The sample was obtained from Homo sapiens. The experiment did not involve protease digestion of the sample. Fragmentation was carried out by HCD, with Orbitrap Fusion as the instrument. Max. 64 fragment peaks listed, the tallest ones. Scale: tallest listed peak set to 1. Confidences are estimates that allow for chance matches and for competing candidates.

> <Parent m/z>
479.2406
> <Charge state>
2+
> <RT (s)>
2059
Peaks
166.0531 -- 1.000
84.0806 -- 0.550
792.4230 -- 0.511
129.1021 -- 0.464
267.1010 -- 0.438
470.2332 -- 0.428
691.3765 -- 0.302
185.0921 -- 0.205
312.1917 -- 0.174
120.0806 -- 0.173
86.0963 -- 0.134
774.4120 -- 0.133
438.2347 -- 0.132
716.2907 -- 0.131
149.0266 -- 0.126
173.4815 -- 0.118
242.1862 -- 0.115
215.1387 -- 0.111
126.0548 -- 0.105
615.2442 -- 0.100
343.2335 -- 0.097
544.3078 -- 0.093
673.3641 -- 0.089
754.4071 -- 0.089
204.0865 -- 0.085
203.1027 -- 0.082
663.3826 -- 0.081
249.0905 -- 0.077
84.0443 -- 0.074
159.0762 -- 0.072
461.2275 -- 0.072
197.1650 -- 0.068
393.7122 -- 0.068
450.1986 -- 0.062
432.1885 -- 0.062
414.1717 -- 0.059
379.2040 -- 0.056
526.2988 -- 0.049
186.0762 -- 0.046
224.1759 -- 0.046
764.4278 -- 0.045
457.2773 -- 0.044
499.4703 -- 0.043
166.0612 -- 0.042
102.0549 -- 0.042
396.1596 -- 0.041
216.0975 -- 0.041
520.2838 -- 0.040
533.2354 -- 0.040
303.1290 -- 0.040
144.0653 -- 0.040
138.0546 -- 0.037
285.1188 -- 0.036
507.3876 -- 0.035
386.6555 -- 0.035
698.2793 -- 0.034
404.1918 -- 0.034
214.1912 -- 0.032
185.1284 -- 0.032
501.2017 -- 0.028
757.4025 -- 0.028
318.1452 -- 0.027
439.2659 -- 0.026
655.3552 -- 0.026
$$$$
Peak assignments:
84.0806,K-NH3 immonium
86.0963,L/I immonium
102.0549,y1-CH4SO
120.0806,F immonium
159.0762,internal-TG
166.0531,y1
203.1027,y2-CH4SO
214.1912,a2
215.1387,internal-LT
216.0975,internal-TGG
224.1759,b2-H2O
242.1862,b2
249.0905,y2-H2O
267.1010,y2
303.1290,internal-TGGS
343.2335,b3
396.1596,y3-H2O
414.1717,y3
439.2659,b5-H2O
457.2773,b5
470.2332,p-H2O++
501.2017,y4
526.2988,b6-H2O
544.3078,b6
615.2442,y6
663.3826,a7
673.3641,b7-H2O
691.3765,b7
698.2793,y7-H2O
716.2907,y7
764.4278,a8
774.4120,b8-H2O
792.4230,b8
Peptide matches: {"KLTGGSFTM[+15.9949]": "99%"}
Monoisotopic mass: 956.4637 Da
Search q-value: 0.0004